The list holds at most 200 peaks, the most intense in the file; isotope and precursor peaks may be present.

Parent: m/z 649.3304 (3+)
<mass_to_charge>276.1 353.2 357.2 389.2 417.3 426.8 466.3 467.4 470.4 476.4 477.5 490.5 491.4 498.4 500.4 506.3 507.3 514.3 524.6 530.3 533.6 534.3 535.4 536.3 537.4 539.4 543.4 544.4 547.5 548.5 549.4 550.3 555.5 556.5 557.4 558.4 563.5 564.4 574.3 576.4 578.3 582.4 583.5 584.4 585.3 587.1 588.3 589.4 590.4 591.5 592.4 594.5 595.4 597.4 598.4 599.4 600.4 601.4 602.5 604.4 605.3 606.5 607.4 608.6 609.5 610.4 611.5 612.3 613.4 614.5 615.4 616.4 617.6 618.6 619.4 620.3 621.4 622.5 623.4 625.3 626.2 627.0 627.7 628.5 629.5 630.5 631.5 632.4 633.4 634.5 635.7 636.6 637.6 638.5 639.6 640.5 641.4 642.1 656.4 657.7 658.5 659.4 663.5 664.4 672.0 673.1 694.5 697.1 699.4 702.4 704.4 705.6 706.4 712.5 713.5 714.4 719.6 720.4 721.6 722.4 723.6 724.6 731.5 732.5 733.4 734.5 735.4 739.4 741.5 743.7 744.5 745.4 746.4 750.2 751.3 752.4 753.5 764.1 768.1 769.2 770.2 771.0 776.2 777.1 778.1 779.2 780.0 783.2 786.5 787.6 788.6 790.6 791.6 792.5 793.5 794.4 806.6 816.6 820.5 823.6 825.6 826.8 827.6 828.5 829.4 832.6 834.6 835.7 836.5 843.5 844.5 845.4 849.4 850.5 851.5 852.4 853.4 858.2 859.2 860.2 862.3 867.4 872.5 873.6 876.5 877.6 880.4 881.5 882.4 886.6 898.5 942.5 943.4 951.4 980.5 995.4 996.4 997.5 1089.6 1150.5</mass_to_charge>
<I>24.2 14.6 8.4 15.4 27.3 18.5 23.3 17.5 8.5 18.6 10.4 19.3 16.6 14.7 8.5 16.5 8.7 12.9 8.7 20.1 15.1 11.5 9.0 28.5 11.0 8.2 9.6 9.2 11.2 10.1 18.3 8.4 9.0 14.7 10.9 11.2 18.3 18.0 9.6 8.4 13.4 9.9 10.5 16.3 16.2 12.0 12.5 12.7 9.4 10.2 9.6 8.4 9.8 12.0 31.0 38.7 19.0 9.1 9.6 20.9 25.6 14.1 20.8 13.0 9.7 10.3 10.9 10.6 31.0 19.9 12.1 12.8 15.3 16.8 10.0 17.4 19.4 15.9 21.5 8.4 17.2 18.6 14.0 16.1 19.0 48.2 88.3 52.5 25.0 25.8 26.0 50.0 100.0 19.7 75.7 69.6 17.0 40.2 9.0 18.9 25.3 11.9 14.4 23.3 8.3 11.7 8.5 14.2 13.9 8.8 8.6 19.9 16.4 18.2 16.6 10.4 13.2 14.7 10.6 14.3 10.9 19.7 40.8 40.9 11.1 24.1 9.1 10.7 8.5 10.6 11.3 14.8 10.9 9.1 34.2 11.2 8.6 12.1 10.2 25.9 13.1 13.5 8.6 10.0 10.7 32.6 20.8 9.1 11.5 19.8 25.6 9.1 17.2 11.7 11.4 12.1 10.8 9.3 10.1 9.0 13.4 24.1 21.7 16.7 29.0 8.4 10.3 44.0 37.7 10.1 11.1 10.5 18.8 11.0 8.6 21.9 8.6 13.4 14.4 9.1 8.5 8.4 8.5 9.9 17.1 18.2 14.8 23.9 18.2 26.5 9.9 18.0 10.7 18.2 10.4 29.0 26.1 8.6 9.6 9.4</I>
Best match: QTIHC[+57.0215]VLVDESQFLTR
How sure: 99%
Molecular formula: C84H136N24O27S; Matched intensity: 12%; Neutral mass: 1944.969 Da; Order not fixed by the main ion series: Q1-V6, T15-R16
Peak assignments: [(276.1, "y2"), (389.2, "y3"), (536.3, "y4"), (537.4, "y4 13C"), (598.4, "b10 2+"), (642.1, "b11 2+"), (664.4, "y5"), (739.4, "b6"), (751.3, "y6"), (752.4, "y6 13C"), (779.2, "b13 2+"), (835.7, "b14 2+"), (852.4, "b7"), (853.4, "b7 13C"), (880.4, "y7"), (951.4, "b8"), (995.4, "y8")]

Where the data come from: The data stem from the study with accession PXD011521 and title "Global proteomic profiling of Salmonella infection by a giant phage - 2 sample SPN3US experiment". The study profiles the proteome of Salmonella enterica serovar Typhimurium cells infected with the giant phage SPN3US. It compares them with an uninfected culture at 20 minutes post infection. Each sample's gel lane was cut into six slices that were analysed separately. The digest was prepared with trypsin. Instrument: LTQ Orbitrap Velos. Expect fragment mass errors of up to 0.5 m/z.